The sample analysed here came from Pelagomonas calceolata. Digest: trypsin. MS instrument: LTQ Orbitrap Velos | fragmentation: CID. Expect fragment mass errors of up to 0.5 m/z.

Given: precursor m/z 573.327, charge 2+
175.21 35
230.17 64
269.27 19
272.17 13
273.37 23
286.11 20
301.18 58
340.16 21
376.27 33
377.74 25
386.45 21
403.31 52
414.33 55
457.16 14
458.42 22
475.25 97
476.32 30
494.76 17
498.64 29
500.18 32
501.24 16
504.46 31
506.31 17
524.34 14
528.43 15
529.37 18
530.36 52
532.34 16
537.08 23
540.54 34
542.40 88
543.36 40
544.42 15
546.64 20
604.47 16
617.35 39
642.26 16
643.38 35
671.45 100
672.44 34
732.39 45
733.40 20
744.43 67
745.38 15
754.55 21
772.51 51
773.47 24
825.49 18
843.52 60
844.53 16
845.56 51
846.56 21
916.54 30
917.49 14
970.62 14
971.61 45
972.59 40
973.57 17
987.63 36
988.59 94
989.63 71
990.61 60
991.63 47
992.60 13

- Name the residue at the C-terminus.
  R, that is, arginine.

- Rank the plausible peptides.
  (tmt)-ALQETAQR
Certainty: confident

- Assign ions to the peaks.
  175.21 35 y1
230.17 64 ?
269.27 19 ?
272.17 13 ?
273.37 23 a1
286.11 20 y2-NH3
301.18 58 b1
340.16 21 ?
376.27 33 ?
377.74 25 ?
386.45 21 a2
403.31 52 ?
414.33 55 b2
457.16 14 ?
458.42 22 ?
475.25 97 y4
476.32 30 y4 iso1
494.76 17 ?
498.64 29 ?
500.18 32 ?
501.24 16 ?
504.46 31 ?
506.31 17 ?
524.34 14 b3-H2O
528.43 15 ?
529.37 18 ?
530.36 52 ?
532.34 16 ?
537.08 23 ?
540.54 34 ?
542.40 88 b3
543.36 40 b3 iso1
544.42 15 ?
546.64 20 ?
604.47 16 y5
617.35 39 ?
642.26 16 ?
643.38 35 ?
671.45 100 b4
672.44 34 b4 iso1
732.39 45 y6
733.40 20 y6 iso1
744.43 67 ?
745.38 15 ?
754.55 21 b5-H2O
772.51 51 b5
773.47 24 b5 iso1
825.49 18 b6-H2O
843.52 60 b6
844.53 16 b6 iso1
845.56 51 y7
846.56 21 y7 iso1
916.54 30 ?
917.49 14 ?
970.62 14 ?
971.61 45 b7
972.59 40 ?
973.57 17 ?
987.63 36 ?
988.59 94 ?
989.63 71 ?
990.61 60 ?
991.63 47 ?
992.60 13 ?